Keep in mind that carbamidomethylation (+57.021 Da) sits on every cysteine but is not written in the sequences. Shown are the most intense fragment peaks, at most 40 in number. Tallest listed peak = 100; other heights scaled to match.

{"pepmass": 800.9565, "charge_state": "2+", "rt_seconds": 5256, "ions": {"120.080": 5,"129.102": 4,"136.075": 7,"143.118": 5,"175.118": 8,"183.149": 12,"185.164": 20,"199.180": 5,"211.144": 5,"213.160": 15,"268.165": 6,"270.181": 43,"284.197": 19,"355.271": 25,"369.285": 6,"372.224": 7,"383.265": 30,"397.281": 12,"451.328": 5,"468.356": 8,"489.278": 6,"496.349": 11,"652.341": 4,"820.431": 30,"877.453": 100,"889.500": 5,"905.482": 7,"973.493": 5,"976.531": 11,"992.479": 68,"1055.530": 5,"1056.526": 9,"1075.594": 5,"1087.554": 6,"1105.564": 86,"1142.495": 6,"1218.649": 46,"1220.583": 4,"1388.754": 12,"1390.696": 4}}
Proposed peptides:
1. VLGLILDGPAYSAGVR [99%]
Formula: C73H121N19O21 | Intensity explained: 82% | Neutral mass: 1599.898 Da | Order not shown by the fragments: V1-L2, P9-A10, S12-V15
Peaks accounted for:
- imm. Y, 136.075
- y(1), 175.118
- a(2), 185.164
- b(2), 213.160
- b(3), 270.181
- int LGL, 284.197
- a(4), 355.271
- b(4), 383.265
- int LGLI, 397.281
- a(5), 468.356
- y(5), 489.278
- b(5), 496.349
- y(6), 652.341
- y(8), 820.431
- y(9), 877.453
- y(10), 992.479
- y(11)-18, 1087.554
- y(11), 1105.564
- y(12), 1218.649
- y(14), 1388.754

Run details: This sample is of Lathyrus oleraceus origin. Experimental condition: material: chloroplast membrane fraction; extract: sucrose gradient membrane fraction, in-gel tryptic digest. Cleaved with trypsin. Instrument = Orbitrap Eclipse.